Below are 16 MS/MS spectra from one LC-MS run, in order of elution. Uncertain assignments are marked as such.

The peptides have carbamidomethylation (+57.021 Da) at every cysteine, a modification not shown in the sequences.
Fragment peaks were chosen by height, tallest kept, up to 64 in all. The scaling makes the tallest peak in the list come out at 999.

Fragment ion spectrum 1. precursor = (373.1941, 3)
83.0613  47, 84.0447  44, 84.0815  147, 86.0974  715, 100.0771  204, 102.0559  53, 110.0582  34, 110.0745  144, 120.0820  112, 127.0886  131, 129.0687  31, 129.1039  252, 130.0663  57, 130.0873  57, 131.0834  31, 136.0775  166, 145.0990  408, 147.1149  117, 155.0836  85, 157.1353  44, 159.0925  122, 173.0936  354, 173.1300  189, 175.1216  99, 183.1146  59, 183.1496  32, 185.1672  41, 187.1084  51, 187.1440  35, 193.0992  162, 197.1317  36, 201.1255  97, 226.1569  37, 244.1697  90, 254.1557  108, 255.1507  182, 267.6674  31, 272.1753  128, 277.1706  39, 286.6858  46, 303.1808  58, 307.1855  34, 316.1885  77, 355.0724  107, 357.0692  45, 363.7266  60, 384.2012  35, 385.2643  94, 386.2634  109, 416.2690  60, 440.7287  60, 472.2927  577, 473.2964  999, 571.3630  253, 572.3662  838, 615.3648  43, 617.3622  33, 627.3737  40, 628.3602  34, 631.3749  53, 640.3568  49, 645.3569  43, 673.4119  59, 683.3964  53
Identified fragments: no ion series assigned
Rank 1: no confident match

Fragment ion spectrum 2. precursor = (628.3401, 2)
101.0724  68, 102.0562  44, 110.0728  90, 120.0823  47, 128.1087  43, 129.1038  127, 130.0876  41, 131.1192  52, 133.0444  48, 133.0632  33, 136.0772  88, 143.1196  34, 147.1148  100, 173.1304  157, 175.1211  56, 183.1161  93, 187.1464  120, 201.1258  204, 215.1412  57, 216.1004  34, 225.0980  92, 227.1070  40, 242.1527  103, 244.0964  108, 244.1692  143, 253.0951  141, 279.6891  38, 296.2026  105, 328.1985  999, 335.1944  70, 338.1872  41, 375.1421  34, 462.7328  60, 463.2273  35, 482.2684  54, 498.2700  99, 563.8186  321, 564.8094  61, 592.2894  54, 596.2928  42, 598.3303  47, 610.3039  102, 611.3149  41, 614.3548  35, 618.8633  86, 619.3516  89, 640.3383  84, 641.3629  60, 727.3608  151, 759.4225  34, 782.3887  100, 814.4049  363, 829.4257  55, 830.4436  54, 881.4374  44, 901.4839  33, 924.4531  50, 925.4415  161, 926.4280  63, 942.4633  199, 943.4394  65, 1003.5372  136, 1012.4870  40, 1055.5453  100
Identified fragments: 147.1148 -> y1 +K, 335.1944 -> y3 +ST, 482.2684 -> y4 +F, 640.3383 -> y6 +GT, 814.4049 -> y8 +SS, 942.4633 -> y9 +Q, 1055.5453 -> y10 +I, 201.1258 -> b2 +VT, 129.1038 -> y1-H2O, 130.0876 -> y1-NH3, 924.4531 -> y9-H2O, 925.4415 -> y9-NH3, 462.7328 -> y9-H2O++, 463.2273 -> y9-NH3++, 183.1161 -> b2-H2O, 296.2026 -> b3-H2O, 598.3303 -> b6-H2O, 173.1304 -> a2, 101.0724 -> imm(Q), 120.0823 -> imm(F)
Rank 1: VTIQSSGTFSTK - 99%
Calculated monoisotopic mass: 1254.6456 Da | Share of listed intensity explained: 34% | Bonds covered: 7 of 11 | Protein match: Alpha-2-macroglobulin (A2M, Q7SIH1)

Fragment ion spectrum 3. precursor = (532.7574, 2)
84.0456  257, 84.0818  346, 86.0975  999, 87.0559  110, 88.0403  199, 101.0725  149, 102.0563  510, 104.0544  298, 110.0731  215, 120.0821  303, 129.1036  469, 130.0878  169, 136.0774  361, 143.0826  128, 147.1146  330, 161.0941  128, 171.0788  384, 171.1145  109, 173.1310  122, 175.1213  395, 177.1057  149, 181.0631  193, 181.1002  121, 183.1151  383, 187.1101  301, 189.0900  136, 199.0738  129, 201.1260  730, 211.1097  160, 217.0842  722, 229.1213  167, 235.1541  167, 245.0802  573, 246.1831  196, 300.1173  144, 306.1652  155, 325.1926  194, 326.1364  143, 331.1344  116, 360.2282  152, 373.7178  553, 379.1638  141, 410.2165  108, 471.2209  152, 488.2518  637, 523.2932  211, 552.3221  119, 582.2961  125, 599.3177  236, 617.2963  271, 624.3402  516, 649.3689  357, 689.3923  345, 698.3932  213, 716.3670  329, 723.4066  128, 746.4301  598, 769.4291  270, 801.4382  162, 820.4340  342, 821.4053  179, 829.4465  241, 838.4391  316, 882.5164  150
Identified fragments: 147.1146 -> y1 +K, 246.1831 -> y2 +V, 689.3923 -> y6, 820.4340 -> y7 +M, 245.0802 -> b2 +DE, 129.1036 -> y1-H2O, 130.0878 -> y1-NH3, 88.0403 -> a1, 217.0842 -> a2, 84.0456 -> imm(E-H2O), 84.0818 -> imm(K-NH3), 86.0975 -> imm(L/I), 101.0725 -> imm(Q), 102.0563 -> imm(E), 104.0544 -> imm(M)
Rank 1: DEMSQDIVK - 65%

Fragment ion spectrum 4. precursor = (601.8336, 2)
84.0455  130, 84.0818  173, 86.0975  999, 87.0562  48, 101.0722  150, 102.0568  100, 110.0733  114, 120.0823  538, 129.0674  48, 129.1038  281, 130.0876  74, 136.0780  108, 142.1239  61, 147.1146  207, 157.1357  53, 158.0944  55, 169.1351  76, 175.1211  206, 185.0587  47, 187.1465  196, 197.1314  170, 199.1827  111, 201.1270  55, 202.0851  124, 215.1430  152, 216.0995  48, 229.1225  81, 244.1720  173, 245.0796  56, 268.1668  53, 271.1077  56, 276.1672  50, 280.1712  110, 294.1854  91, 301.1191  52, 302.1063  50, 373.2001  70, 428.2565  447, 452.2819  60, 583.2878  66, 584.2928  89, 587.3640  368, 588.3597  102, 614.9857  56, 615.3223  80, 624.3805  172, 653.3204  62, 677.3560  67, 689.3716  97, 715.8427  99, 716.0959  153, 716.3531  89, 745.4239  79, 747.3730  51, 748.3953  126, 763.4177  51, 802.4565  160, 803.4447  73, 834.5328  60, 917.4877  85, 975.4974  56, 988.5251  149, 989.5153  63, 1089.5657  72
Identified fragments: 147.1146 -> y1 +K, 294.1854 -> y2 +F, 587.3640 -> y5 +PPV, 802.4565 -> y7 +SQ, 917.4877 -> y8 +D, 988.5251 -> y9 +A, 1089.5657 -> y10 +T, 215.1430 -> b2 +LT, 129.1038 -> y1-H2O, 130.0876 -> y1-NH3, 197.1314 -> b2-H2O, 268.1668 -> b3-H2O, 187.1465 -> a2, 216.0995 -> internal SQ, 84.0455 -> imm(Q-NH3), 84.0818 -> imm(K-NH3), 86.0975 -> imm(L/I), 101.0722 -> imm(Q), 120.0823 -> imm(F)
Rank 1: LTADSQPPVFK - 99%
Calculated monoisotopic mass: 1201.6343 Da | Share of listed intensity explained: 50% | Bonds covered: 7 of 10 | Protein match: Transcription intermediary factor 1-beta (TRIM28, Q13263)

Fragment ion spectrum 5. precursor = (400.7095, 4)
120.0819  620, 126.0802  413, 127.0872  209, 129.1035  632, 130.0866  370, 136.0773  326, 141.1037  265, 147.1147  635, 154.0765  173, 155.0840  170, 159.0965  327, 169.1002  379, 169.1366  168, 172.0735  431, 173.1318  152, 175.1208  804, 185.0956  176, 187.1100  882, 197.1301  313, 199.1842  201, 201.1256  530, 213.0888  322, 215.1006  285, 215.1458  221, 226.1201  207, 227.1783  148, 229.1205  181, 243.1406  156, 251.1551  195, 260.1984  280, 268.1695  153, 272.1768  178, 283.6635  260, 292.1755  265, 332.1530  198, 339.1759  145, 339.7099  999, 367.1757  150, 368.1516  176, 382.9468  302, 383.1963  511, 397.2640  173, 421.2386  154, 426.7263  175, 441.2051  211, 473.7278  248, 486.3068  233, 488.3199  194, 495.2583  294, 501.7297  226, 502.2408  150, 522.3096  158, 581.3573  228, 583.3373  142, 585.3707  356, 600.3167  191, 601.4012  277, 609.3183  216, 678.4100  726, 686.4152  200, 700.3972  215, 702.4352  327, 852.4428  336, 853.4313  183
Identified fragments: 147.1147 -> y1 +K, 260.1984 -> y2 +L, 397.2640 -> y3 +H, 583.3373 -> y4 +W, 292.1755 -> y4++, 852.4428 -> y7 +GPD, 426.7263 -> y7++, 495.2583 -> y8++ +H, 609.3183 -> y10++ +EV, 382.9468 -> y13++++ +PDV, 169.1002 -> b2 +AP, 383.1963 -> b4 +DV, 129.1035 -> y1-H2O, 130.0866 -> y1-NH3, 283.6635 -> y4-NH3++, 600.3167 -> y10-H2O++, 141.1037 -> a2, 441.2051 -> internal PDVE, 159.0965 -> imm(W)
Rank 1: APDVEVHGPDWHLK - 99%
Calculated monoisotopic mass: 1598.7841 Da | Share of listed intensity explained: 31% | Bonds covered: 9 of 13 | Protein match: Neuroblast differentiation-associated protein AHNAK (AHNAK, Q09666)

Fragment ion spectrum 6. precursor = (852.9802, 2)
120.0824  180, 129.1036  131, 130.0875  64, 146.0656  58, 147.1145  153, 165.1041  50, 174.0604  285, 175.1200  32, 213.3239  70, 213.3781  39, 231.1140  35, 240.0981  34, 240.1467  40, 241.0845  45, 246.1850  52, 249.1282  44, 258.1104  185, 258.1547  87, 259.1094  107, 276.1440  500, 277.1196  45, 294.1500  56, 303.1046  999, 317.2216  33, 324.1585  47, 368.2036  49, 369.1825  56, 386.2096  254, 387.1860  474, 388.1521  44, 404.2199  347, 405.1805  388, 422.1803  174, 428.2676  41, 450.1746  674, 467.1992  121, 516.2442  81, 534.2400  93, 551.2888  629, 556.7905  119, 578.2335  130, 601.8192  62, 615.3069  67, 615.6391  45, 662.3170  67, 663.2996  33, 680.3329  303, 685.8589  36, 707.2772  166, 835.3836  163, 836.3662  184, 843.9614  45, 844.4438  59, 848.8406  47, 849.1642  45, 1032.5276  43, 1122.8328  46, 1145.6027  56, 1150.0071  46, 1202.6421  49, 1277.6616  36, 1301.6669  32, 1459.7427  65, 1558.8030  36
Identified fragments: 147.1145 -> y1 +K, 246.1850 -> y2 +V, 317.2216 -> y3 +A, 1277.6616 -> y13, 428.2676 -> b4, 1032.5276 -> b10, 1145.6027 -> b11 +I, 1202.6421 -> b12 +G, 601.8192 -> b12++, 1301.6669 -> b13 +V, 1459.7427 -> b15 +SA, 1558.8030 -> b16 +V, 129.1036 -> y1-H2O, 130.0875 -> y1-NH3, 685.8589 -> b14-H2O++, 843.9614 -> prec-H2O++, 844.4438 -> prec-NH3++
Rank 1: TGLRPGTEYGIGVSAVK - 85%
Calculated monoisotopic mass: 1703.9206 Da | Share of listed intensity explained: 11% | Bonds covered: 8 of 16 | Protein match: Tenascin (TNC, P24821)

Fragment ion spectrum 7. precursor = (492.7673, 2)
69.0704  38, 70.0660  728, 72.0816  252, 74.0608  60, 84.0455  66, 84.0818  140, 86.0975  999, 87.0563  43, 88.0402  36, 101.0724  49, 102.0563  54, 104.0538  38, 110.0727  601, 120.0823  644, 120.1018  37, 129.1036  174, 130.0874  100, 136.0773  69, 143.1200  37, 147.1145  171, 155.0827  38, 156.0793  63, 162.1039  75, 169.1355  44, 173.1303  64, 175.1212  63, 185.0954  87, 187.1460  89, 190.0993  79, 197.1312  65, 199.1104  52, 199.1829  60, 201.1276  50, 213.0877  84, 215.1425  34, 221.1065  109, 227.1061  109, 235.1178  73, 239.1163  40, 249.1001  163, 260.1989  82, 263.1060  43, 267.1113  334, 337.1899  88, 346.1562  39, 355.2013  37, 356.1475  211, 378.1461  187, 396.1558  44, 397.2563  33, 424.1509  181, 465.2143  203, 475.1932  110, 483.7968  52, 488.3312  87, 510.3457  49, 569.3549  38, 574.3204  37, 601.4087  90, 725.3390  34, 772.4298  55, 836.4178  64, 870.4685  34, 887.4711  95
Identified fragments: 147.1145 -> y1 +K, 260.1989 -> y2 +L, 397.2563 -> y3 +H, 510.3457 -> y4 +L, 772.4298 -> y6 +FD, 887.4711 -> y7 +D, 213.0877 -> b2 +PD, 475.1932 -> b4 +FD, 725.3390 -> b6 +LH, 129.1036 -> y1-H2O, 130.0874 -> y1-NH3, 185.0954 -> a2, 263.1060 -> internal DF, 70.0660 -> imm(P), 84.0818 -> imm(K-NH3), 86.0975 -> imm(L/I), 88.0402 -> imm(D), 110.0727 -> imm(H), 120.0823 -> imm(F)
Rank 1: PDFDLHLK - 80%

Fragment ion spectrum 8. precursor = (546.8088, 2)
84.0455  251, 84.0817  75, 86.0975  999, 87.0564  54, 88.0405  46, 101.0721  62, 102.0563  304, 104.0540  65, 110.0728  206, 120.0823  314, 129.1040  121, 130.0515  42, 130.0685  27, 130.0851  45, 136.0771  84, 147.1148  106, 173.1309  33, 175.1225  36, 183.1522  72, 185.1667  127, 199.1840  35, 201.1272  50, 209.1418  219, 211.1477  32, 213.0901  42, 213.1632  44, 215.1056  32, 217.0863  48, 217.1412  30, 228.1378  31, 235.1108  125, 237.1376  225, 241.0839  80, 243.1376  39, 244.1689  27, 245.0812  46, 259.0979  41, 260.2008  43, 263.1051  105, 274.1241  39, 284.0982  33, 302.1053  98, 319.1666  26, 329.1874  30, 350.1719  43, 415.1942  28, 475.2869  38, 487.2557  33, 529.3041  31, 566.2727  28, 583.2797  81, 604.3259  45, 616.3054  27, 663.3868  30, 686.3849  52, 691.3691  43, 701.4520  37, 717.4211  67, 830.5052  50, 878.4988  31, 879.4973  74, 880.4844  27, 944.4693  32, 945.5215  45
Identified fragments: 147.1148 -> y1 +K, 717.4211 -> y6, 830.5052 -> y7 +I, 263.1051 -> b2 +DF, 129.1040 -> y1-H2O, 130.0851 -> y1-NH3, 88.0405 -> a1, 235.1108 -> a2, 84.0455 -> imm(E-H2O), 84.0817 -> imm(K-NH3), 86.0975 -> imm(L/I), 87.0564 -> imm(N), 102.0563 -> imm(E), 120.0823 -> imm(F)
Rank 1: DFIILNETK - 65%

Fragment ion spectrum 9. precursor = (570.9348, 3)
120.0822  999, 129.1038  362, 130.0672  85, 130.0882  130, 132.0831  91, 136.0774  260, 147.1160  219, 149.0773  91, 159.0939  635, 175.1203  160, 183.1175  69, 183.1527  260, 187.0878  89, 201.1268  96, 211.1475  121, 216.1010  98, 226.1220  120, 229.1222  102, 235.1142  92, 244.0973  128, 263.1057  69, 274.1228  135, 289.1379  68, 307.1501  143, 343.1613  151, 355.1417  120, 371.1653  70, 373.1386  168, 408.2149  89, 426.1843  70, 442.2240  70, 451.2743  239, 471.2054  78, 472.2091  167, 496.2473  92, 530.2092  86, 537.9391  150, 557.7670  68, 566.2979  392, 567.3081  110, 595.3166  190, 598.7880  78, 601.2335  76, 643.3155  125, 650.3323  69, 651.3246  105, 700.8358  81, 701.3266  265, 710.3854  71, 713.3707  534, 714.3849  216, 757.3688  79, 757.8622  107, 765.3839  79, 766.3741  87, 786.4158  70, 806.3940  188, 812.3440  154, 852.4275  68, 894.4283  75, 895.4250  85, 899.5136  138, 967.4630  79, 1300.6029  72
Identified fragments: 175.1203 -> y1 +R, 451.2743 -> y3 +YL, 566.2979 -> y4 +D, 713.3707 -> y5 +F, 812.3440 -> b7, 530.2092 -> internal HNYD, 120.0822 -> imm(F), 136.0774 -> imm(Y), 159.0939 -> imm(W)
Rank 1: NPHNYDAWFDYLR - 85%
Calculated monoisotopic mass: 1709.7587 Da | Share of listed intensity explained: 35% | Bonds covered: 5 of 12 | Protein match: Crooked neck-like protein 1 (CRNKL1, Q9BZJ0)

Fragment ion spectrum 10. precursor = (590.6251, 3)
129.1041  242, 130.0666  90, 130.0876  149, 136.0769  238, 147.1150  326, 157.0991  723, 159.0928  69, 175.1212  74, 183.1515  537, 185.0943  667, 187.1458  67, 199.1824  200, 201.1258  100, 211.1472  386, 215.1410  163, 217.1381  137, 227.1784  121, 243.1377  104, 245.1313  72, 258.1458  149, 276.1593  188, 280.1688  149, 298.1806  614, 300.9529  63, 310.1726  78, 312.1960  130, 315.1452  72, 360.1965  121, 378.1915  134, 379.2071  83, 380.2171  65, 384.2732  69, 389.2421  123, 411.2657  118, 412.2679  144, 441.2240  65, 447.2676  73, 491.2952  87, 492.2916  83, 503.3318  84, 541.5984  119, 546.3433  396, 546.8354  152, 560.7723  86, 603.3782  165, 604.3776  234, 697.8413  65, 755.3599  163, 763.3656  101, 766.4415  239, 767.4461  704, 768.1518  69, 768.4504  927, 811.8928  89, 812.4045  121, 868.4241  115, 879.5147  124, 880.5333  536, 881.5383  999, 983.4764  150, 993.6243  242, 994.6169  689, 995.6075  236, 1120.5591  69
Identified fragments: 147.1150 -> y1 +K, 310.1726 -> y2 +Y, 441.2240 -> y3 +M, 755.3599 -> y5 +WQ, 378.1915 -> y5++, 983.4764 -> y7 +DI, 560.7723 -> y8++ +H, 763.3656 -> y11++ +IEY, 811.8928 -> y12++ +P, 541.5984 -> y12+++, 245.1313 -> b2 +FP, 129.1041 -> y1-H2O, 130.0876 -> y1-NH3, 217.1381 -> a2, 136.0769 -> imm(Y), 159.0928 -> imm(W)
Rank 1: FPIEYHDIWQMYK - 90%
Calculated monoisotopic mass: 1768.8283 Da | Share of listed intensity explained: 16% | Bonds covered: 8 of 12 | Protein match: Ribonucleoside-diphosphate reductase subunit M2 (RRM2, P31350)

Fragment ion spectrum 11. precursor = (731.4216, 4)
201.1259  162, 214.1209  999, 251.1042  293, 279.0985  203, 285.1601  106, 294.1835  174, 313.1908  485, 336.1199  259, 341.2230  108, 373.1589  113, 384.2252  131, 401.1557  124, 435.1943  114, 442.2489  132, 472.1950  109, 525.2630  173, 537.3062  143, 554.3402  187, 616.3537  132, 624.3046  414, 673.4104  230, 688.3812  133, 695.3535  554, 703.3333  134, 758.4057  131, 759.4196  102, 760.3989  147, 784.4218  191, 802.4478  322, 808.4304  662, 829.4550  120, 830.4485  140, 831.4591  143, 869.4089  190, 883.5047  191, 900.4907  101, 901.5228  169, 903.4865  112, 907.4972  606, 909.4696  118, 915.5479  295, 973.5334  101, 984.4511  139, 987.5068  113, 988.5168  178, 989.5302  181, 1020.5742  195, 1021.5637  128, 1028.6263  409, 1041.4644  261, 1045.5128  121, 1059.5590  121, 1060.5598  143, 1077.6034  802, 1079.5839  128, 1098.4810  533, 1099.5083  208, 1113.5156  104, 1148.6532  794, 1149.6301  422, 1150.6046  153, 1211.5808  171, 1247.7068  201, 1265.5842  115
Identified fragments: 294.1835 -> y2 +FK, 624.3046 -> y6, 808.4304 -> y8 +LA, 907.4972 -> y9 +V, 1020.5742 -> y10 +L, 1077.6034 -> y11 +G, 1148.6532 -> y12 +A, 1247.7068 -> y13 +V, 285.1601 -> internal NVA, 313.1908 -> internal VNV, 341.2230 -> internal VQL, 384.2252 -> internal VNVA
Rank 1: VAETAVQLFISGDKVNVAGLVLAGSADFK at M+3 - 85%
Calculated monoisotopic mass: 2918.5753 Da | Share of listed intensity explained: 31% | Bonds covered: 8 of 28 | Protein match: Eukaryotic peptide chain release factor subunit 1 (ETF1, P62495)

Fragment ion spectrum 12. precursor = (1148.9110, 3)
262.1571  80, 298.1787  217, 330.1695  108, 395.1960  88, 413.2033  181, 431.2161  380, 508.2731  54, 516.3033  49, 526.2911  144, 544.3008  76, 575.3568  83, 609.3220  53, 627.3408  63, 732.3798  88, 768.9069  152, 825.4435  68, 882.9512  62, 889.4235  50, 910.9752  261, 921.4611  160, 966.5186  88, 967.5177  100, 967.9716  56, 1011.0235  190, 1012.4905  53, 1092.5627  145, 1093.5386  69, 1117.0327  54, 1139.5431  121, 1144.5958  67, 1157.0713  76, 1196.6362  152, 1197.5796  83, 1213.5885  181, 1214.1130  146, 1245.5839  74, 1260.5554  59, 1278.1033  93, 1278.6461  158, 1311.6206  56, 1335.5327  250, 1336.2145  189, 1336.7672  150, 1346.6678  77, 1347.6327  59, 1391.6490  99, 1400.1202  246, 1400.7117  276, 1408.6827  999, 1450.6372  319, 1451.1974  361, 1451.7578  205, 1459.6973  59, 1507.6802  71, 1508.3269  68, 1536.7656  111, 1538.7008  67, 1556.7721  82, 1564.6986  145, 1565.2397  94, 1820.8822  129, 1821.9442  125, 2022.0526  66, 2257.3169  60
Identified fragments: 575.3568 -> y5, 966.5186 -> y8 +YEV, 1196.6362 -> y10 +TE, 1311.6206 -> y11 +D, 1408.6827 -> y12 +P, 1536.7656 -> y13 +K, 768.9069 -> y13++, 825.4435 -> y14++ +L, 910.9752 -> y16++ +GN, 967.5177 -> y17++ +I, 1011.0235 -> y18++ +S, 1092.5627 -> y19++ +Y, 1214.1130 -> y21++ +N[+0.9840]Q, 1278.6461 -> y22++ +E, 1451.1974 -> y25++ +TED, 1565.2397 -> y27++ +DL, 431.2161 -> b4, 544.3008 -> b5 +L, 889.4235 -> b8 +TED, 1391.6490 -> y12-NH3, 298.1787 -> b3-H2O, 413.2033 -> b4-H2O, 526.2911 -> b5-H2O, 627.3408 -> b6-H2O, 516.3033 -> a5, 330.1695 -> internal TID
Rank 1: TTIDLTEDEN[+0.9840]QYSIGNLKPDTEYEVSLISR - 65%; alternatively TTIDLTEDENQ[+0.9840]YSIGNLKPDTEYEVSLISR - 25%; alternatively TTIDLTEDENQYSIGN[+0.9840]LKPDTEYEVSLISR - 5%
The fragments leave the site open.
Protein match: Tenascin (TNC, P24821)

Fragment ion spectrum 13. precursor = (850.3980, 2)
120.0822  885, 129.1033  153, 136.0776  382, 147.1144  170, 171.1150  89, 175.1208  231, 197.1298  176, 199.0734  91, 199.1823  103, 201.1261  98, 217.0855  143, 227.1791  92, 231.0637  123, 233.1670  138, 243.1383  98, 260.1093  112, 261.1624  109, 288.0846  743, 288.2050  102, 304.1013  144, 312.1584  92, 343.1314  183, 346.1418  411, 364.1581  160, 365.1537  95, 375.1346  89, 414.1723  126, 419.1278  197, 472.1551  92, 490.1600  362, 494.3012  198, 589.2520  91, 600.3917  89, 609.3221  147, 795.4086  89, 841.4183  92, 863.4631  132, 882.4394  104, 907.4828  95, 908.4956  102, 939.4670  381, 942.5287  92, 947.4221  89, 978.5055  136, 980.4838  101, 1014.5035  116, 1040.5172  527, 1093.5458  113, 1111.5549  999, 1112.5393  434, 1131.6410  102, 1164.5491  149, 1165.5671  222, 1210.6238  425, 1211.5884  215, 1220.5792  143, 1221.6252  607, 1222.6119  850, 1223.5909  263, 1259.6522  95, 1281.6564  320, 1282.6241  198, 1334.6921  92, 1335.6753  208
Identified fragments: 147.1144 -> y1 +K, 494.3012 -> y4 +SFL, 609.3221 -> y5 +D, 795.4086 -> y6 +W, 882.4394 -> y7 +S, 939.4670 -> y8 +G, 1040.5172 -> y9 +T, 1111.5549 -> y10 +A, 1210.6238 -> y11 +V, 1281.6564 -> y12 +A, 231.0637 -> b2 +DD, 288.0846 -> b3 +G, 419.1278 -> b4 +M, 490.1600 -> b5 +A, 129.1033 -> y1-H2O, 1093.5458 -> y10-H2O, 472.1551 -> b5-H2O, 171.1150 -> internal AV, 233.1670 -> internal FL-CO, 260.1093 -> internal GMA, 261.1624 -> internal FL, 304.1013 -> internal DGM, 375.1346 -> internal DGMA, 120.0822 -> imm(F)
Rank 1: DDGMAVATGSWDSFLK - 99%
Calculated monoisotopic mass: 1698.7559 Da | Share of listed intensity explained: 48% | Bonds covered: 12 of 15

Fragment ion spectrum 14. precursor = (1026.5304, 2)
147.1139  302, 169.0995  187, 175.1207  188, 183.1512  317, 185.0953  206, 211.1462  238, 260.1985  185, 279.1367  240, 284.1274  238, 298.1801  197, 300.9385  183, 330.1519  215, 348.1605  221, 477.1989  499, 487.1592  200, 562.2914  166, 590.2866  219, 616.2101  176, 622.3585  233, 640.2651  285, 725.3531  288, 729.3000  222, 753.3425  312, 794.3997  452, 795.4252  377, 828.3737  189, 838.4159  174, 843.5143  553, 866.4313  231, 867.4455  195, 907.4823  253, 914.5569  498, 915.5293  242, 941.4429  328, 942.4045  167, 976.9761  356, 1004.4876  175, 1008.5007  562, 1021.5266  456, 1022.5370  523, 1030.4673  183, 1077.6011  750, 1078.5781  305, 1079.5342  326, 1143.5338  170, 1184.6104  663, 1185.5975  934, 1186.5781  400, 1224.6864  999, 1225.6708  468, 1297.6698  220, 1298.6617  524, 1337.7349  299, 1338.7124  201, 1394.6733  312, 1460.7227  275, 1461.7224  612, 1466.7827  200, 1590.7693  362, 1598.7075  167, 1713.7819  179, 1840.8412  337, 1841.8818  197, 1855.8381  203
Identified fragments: 175.1207 -> y1 +R, 843.5143 -> y8, 914.5569 -> y9 +A, 1077.6011 -> y10 +Y, 1224.6864 -> y11 +F, 1337.7349 -> y12 +I, 1466.7827 -> y13 +E, 976.9761 -> y17++
Rank 1: VPNCDEIFYAGTGNLLLR - 90%
Calculated monoisotopic mass: 2051.0146 Da | Share of listed intensity explained: 19% | Bonds covered: 8 of 17 | Protein match: Coatomer subunit alpha (COPA, P53621)

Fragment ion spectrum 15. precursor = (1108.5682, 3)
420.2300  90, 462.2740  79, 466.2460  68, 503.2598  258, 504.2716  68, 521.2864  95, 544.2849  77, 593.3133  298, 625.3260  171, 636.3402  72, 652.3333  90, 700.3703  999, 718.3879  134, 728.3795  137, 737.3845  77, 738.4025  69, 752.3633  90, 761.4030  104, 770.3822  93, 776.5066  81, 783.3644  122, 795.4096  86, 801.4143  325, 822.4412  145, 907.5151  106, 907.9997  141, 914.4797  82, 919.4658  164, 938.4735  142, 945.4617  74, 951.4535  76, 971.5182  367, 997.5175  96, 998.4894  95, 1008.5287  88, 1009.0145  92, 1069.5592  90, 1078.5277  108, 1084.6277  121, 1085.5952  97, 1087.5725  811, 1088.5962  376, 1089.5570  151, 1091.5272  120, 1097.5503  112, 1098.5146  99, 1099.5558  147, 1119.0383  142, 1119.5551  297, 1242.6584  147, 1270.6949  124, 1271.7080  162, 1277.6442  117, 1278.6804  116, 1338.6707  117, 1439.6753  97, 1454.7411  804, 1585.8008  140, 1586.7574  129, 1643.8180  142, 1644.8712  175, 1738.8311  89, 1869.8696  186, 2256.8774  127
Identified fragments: 700.3703 -> y6, 801.4143 -> y7 +T, 914.4797 -> y8 +L, 971.5182 -> y9 +G, 1242.6584 -> y12 +GTL, 1454.7411 -> y14 +PD, 1585.8008 -> y15 +M, 1119.0383 -> y22++, 593.3133 -> b6, 761.4030 -> b8 +PA, 919.4658 -> b10 +GT, 1087.5725 -> b12 +PA, 1338.6707 -> b15 +PPG, 1738.8311 -> b19, 1869.8696 -> b20 +M, 998.4894 -> b11-H2O, 1069.5592 -> b12-H2O
Rank 1: MPPAPVPAGTPAPPGPATMMPDGTLGLTPPTTER - 90%
Calculated monoisotopic mass: 3322.6400 Da | Share of listed intensity explained: 46% | Bonds covered: 12 of 33 | Protein match: Non-POU domain-containing octamer-binding protein (NONO, Q15233)

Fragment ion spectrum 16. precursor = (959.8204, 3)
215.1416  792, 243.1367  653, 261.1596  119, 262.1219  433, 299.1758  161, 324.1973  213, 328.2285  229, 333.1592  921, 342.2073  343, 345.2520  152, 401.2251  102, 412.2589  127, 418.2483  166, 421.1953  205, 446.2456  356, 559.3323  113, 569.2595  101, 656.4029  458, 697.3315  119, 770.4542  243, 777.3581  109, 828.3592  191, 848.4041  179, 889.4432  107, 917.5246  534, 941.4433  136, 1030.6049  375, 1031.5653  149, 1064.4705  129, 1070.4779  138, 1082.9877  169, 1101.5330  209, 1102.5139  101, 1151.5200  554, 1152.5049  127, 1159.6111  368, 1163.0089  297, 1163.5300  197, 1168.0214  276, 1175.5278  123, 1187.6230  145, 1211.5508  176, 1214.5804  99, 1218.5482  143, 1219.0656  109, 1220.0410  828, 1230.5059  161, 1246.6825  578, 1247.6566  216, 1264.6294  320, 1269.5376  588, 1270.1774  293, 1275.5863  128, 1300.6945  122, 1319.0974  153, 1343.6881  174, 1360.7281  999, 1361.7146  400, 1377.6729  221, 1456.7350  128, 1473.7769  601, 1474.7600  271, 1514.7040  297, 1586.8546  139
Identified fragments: 569.2595 -> y4, 828.3592 -> y6 +MQ, 941.4433 -> y7 +I, 1070.4779 -> y8 +E, 1230.5059 -> y9 +C, 1219.0656 -> y21++, 1275.5863 -> y22++ +L, 215.1416 -> b2 +TL, 328.2285 -> b3 +L
Rank 1: TLLLTPVGAHLTN[+0.9840]ESVCEIMQSCFR - 60%; alternatively TLLLTPVGAHLTNESVCEIMQSCFR at M+1 - 15%
Deamidation and a 13C precursor both add about 1 Da.

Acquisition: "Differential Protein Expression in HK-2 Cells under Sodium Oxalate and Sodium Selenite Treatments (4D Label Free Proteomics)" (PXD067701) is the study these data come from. Derived from Homo sapiens. Conditions of this sample: strain: HK-2; material: cells; treatment: sodium oxalate. Digestion of the proteins employed trypsin. Instrument: Q Exactive; fragmentation: HCD.